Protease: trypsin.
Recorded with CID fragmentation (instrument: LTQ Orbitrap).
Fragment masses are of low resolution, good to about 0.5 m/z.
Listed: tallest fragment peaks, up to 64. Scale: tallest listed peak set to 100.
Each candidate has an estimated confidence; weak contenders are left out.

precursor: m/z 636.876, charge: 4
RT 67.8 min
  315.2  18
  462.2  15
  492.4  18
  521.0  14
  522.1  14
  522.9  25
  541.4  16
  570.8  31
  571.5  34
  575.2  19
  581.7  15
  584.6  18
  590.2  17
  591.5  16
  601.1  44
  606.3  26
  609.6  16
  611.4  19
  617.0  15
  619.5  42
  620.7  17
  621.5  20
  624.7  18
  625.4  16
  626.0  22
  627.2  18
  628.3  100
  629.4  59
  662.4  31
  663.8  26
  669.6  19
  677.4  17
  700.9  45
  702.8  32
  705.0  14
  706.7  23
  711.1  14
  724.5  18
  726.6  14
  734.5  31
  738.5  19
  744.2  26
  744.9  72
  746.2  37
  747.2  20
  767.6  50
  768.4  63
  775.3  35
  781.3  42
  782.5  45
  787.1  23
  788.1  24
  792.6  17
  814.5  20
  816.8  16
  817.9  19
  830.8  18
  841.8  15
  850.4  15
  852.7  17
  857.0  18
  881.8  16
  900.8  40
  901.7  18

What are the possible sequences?
SVGQLVVSAAAASKPPPVASVSILAPK (confidence 99%)

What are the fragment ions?
315.2 y(3) | 541.4 y(5) | 628.3 y(6) | 814.5 y(8) | 702.8 y(14)++ | 746.2 y(15)++ | 852.7 y(18)++ | 571.5 b(13)++ | 830.8 b(18)++ | 781.3 y(16)++ or b(17)++

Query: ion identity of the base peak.
The signal at m/z 628.3 is annotated y(6): the last 6 residues (SILAPK), charge 1+.

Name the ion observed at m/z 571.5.
The ion at m/z 571.5 is b(13)++, corresponding to the first 13 residues (SVGQLVVSAAAAS), charge 2+.

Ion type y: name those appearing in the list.
y3, y5, y6, y8, y14, y15 and y18.

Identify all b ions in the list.
b13 and b18.